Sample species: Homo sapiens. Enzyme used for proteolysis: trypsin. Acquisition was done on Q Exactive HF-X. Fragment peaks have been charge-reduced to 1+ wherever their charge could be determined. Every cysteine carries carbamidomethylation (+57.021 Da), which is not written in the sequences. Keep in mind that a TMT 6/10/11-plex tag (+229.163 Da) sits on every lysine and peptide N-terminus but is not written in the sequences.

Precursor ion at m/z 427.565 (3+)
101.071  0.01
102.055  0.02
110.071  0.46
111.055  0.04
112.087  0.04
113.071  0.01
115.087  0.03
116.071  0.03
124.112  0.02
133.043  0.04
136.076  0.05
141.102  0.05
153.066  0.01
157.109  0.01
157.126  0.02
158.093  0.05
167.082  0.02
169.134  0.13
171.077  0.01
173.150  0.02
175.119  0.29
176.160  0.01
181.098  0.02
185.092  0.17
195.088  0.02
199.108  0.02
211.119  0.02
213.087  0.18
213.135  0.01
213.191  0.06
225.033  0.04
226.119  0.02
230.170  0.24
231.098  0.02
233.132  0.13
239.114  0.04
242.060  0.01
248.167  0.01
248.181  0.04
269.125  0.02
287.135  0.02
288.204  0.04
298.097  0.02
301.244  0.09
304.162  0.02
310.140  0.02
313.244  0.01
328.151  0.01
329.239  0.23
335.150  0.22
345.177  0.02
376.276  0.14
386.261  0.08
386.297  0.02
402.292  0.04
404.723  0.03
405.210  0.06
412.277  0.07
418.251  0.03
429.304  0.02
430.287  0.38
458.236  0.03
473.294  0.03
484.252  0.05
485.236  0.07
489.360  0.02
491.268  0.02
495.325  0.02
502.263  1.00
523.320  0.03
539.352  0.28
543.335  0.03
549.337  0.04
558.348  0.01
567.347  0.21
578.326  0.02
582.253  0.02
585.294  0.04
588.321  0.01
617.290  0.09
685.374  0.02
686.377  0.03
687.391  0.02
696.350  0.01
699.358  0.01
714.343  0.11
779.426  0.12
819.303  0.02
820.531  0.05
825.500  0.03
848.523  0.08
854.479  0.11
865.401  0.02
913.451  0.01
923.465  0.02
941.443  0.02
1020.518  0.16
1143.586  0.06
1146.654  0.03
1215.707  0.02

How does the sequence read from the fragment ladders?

From precursor m/z 427.565 and charge 3+, the neutral mass comes to 1279.673 Da.

From the C-terminus, the y series, with water plus one proton (19.018) as its origin:
y1 175.119: +156.101 = R
y2 304.162: +129.043 = E
y3 405.210: +101.048 = T
y4 502.263: +97.053 = P
y5 617.290: +115.027 = D
y6 714.343: +97.053 = P
From: last y ion; to: whole peptide (MH+); difference: 566.34 = residues not identified by this step

With a proton (1.007) as the starting point, the b ladder from the N-terminus reads:
b1 329.239: +328.232 = V with the terminal +229.16
b2 430.287: +101.048 = T
b3 567.347: +137.060 = H
b5 779.426: +212.079 = a gap consistent with D + P

Record: peptide VTHPDPTER, matched; mass 1279.672 Da, calculated.

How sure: confident
Peak labels:
mz,ion
102.055,imm E
110.071,imm H
112.087,imm R-NH3
157.109,y1-H2O
158.093,y1-NH3
175.119,y1
181.098,internal PT-H2O
185.092,internal PD-CO
199.108,internal PT
211.119,internal TH-CO
213.087,internal PD
230.170,tag ion
231.098,internal TE
239.114,internal TH
287.135,y2-NH3
301.244,a1
304.162,y2
310.140,internal PDP
328.151,internal PTE
329.239,b1
402.292,a2
405.210,y3
412.277,b2-H2O
430.287,b2
484.252,y4-H2O
485.236,y4-NH3
502.263,y4
539.352,a3
549.337,b3-H2O
567.347,b3
617.290,y5
714.343,y6
779.426,b5